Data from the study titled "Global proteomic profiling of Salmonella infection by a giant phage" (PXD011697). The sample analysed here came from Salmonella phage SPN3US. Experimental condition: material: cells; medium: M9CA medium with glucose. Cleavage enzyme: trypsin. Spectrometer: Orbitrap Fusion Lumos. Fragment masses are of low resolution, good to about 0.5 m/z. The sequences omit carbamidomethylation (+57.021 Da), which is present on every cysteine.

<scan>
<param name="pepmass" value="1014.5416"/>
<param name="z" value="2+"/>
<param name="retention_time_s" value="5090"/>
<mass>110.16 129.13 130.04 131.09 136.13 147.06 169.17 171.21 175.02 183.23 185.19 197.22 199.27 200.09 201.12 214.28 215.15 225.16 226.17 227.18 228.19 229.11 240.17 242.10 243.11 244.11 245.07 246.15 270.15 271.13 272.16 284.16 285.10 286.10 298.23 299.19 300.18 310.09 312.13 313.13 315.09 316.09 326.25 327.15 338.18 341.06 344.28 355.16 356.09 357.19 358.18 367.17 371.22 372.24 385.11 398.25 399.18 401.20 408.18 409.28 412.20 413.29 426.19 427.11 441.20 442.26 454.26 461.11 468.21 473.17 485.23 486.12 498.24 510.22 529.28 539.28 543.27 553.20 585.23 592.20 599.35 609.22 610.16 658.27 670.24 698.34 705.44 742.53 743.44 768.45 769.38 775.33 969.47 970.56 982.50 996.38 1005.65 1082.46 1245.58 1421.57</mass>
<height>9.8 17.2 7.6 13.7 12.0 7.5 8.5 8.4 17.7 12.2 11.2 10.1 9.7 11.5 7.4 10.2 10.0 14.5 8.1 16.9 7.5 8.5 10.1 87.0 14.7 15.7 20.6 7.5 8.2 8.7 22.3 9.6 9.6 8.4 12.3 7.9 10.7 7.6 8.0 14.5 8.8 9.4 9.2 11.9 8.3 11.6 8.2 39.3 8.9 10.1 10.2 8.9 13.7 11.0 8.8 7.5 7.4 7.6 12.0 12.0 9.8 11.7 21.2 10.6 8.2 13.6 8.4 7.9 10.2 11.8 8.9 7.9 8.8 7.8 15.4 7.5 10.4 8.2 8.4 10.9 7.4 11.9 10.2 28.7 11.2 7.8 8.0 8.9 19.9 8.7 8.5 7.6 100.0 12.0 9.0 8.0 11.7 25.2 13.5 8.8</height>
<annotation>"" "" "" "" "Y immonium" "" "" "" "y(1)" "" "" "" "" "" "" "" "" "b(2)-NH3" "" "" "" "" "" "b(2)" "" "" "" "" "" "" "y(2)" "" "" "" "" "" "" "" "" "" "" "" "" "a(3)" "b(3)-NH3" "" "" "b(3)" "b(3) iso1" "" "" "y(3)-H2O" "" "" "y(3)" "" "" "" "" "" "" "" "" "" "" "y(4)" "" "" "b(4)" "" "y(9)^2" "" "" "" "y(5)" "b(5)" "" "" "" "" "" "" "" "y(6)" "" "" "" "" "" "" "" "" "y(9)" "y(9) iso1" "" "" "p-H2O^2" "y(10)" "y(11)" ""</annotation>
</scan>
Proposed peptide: LQILADEYLPVDESGIPR
Certainty: 0.90
Other possibilities: nothing close
Modifications: none | Chemical formula: C91H146N22O30 | Precursor error: +5.5 ppm | Residues whose order the peaks leave open: L1-Q2, D6-E7, P10-D12